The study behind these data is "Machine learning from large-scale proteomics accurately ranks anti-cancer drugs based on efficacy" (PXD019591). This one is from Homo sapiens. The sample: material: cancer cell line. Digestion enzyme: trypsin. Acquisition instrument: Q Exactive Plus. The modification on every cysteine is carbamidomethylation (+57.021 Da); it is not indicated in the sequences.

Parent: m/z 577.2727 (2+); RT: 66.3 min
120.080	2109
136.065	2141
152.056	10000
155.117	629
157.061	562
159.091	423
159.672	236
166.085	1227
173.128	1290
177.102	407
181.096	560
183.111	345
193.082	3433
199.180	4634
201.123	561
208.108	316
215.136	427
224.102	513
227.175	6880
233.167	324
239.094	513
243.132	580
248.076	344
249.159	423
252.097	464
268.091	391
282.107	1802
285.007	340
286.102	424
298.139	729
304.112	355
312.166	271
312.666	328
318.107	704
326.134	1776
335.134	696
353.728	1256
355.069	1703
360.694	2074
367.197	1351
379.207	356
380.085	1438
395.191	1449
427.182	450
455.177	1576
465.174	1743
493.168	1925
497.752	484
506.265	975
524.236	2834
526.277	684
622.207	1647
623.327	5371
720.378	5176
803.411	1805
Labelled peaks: no assignments
Match: unassigned
Observed mass: 1152.531 Da